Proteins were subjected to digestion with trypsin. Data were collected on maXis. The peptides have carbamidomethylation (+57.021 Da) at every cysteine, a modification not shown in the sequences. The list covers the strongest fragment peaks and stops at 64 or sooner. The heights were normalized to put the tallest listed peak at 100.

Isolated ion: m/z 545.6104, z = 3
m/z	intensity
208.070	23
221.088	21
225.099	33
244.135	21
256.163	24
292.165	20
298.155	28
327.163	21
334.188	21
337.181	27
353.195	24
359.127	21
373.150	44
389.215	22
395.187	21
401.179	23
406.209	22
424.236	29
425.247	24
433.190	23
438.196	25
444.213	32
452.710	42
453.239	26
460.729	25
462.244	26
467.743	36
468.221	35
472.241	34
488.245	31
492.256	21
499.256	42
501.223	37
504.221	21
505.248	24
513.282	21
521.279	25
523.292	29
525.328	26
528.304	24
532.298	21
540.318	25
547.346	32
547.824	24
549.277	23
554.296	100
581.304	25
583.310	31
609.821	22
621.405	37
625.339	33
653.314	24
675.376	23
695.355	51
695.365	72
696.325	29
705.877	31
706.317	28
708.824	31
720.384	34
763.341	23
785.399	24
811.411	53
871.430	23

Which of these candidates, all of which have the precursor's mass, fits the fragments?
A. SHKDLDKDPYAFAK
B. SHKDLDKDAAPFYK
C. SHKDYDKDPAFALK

B - SHKDLDKDAAPFYK. Series b and y, matched ions: 8 for A, 10 for B and 4 for C.

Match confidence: very high
Assigned peaks: {"554.30": "y4", "811.41": "y7", "468.22": "b4", "472.24": "internal-KDLD", "625.34": "y5", "225.10": "b2", "705.88": "y12^2", "696.33": "b6", "581.30": "b5", "353.20": "b3", "406.21": "y7^2", "292.17": "y2-H2O"}